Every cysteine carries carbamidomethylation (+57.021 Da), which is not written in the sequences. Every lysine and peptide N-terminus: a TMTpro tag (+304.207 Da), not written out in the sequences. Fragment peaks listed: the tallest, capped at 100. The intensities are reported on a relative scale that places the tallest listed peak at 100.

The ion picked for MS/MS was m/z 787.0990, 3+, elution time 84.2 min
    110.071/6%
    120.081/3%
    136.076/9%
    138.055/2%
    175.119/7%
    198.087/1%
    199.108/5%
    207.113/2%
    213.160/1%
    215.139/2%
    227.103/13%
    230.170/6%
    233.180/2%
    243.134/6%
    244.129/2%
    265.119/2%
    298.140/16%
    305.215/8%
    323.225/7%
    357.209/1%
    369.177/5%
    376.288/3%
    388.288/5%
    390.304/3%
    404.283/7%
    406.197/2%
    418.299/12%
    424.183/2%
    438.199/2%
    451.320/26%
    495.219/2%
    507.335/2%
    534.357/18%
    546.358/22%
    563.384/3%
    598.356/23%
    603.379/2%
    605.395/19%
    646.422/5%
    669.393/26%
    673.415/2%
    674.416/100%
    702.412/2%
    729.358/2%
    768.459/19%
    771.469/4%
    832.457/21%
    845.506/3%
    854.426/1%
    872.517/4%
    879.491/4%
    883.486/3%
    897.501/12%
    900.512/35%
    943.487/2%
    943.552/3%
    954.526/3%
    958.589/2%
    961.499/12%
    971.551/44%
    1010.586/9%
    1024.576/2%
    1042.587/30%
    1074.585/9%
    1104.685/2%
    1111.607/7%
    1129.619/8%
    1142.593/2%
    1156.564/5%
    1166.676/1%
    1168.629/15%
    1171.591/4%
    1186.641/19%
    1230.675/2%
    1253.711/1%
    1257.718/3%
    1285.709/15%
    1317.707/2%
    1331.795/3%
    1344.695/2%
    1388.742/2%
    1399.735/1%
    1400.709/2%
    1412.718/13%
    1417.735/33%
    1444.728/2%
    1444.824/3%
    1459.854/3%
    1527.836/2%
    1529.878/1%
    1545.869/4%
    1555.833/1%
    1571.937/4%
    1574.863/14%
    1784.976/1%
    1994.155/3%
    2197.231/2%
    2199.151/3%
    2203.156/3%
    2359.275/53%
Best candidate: LQQPEAASGVLEYAM[+15.9949]K
Est. probability: 0.99
PTMs: oxidation on M15 | Calculated mass: 2358.2750 Da | Source protein: Serine/threonine-protein kinase mTOR (Mtor, P42346) | Measured neutral mass: 2358.275 Da | Residues the ladder does not order: none
Fragment ions:
674.416 b3
2359.275 precursor
971.551 b6
900.512 b5
1042.587 b7
451.320 y1
669.393 y3
598.356 y2
546.358 b2
832.457 y4
1186.641 b9
768.459 y4-CH4SO
605.395 y3-CH4SO
534.357 y2-CH4SO
298.140 int PEA
1168.629 b9-H2O
1285.709 b10
227.103 int PE
418.299 b1
961.499 y5
897.501 y5-CH4SO
1074.585 y6
136.076 Y immonium
1010.586 y6-CH4SO
1129.619 b8
305.215 intact tag
1111.607 b8-H2O
243.134 int LE
646.422 a3
369.177 int PEAA
199.108 int PE-CO
872.517 a5
771.469 b4
390.304 a1
1257.718 a10
883.486 b5-NH3
943.552 a6
954.526 b6-NH3
943.487 y5-H2O
215.139 int LE-CO
244.129 int SGV
1527.836 b12
1024.576 b7-H2O
1388.742 y10
1230.675 y8
1317.707 y9
406.197 int LEY
1166.676 y8-CH4SO
213.160 int VL
1253.711 y9-CH4SO

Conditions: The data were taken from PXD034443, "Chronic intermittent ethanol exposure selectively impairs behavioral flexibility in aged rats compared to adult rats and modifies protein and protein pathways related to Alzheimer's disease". This one is from Rattus norvegicus. Sample conditions: material: hippocampus; time: young adult (8 weeks old at start); tmt mix: ethanol gavage and water gavage rats; fraction: 2. The protein sample was treated with trypsin for digestion. Acquisition instrument: Q Exactive HF.